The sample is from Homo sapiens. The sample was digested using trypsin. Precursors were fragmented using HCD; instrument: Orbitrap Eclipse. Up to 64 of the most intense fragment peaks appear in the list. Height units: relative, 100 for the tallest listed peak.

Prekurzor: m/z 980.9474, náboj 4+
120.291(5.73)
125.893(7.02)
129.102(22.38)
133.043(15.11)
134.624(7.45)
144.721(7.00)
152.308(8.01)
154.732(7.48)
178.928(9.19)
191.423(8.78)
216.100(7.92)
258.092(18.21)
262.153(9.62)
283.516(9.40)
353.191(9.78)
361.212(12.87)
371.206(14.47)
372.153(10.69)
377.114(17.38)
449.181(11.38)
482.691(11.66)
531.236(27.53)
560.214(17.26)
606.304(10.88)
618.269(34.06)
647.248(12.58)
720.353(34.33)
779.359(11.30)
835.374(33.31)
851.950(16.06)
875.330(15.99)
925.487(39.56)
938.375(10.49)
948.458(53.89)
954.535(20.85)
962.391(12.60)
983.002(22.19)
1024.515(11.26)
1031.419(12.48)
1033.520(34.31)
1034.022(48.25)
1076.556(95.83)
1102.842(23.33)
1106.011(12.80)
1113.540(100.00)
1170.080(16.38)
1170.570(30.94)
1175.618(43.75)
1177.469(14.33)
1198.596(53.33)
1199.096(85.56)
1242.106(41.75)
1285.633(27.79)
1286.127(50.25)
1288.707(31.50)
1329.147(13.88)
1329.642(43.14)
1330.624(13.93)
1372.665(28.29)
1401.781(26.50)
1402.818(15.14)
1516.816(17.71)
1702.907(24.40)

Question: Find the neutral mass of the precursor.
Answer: First m/z − 1.00728, then × 4: 3919.760 Da.

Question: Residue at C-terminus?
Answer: Arginine (R).

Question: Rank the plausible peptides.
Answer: GNKAC[Carbamidomethyl]SPC[Carbamidomethyl]SSQSSSSGIC[Carbamidomethyl]TDFWDLLVKLDNMNVSR
Certainty: near certain, 99%

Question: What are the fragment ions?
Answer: 133.043 is Imm-C(cam), 216.100 is internal SQ, 258.092 is internal PC[Carbamidomethyl], 262.153 is y2, 353.191 is b4-H2O, 371.206 is b4, 377.114 is internal C[Carbamidomethyl]TD, 449.181 is internal DFW, 531.236 is b5, 560.214 is internal PC[Carbamidomethyl]SSQ, 606.304 is y5, 618.269 is b6, 647.248 is internal PC[Carbamidomethyl]SSQS, 720.353 is y6, 835.374 is y7, 851.950 is y14^2+, 925.487 is y15^2+, 948.458 is y8, 962.391 is b9, 983.002 is y16^2+, 1024.515 is y17-H2O^2+, 1031.419 is b10-H2O, 1033.520 is y17^2+, 1034.022 is y17^2+ M+1, 1076.556 is y9, 1113.540 is y18^2+, 1170.080 is y19^2+, 1175.618 is y10, 1177.469 is b11, 1198.596 is y20^2+, 1199.096 is y20^2+ M+1, 1242.106 is y21^2+, 1285.633 is y22^2+, 1286.127 is y22^2+ M+1, 1288.707 is y11, 1329.147 is y23^2+, 1372.665 is y24^2+, 1401.781 is y12, 1516.816 is y13, 1702.907 is y14

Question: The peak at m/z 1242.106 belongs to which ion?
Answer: That peak, m/z 1242.106, is y21^2+: the last 21 residues (SGICTDFWDLLVKLDNMNVSR), charge 2+.

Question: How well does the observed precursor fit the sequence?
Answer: From the calculated m/z, 980.9472, an error of +0.2 ppm follows.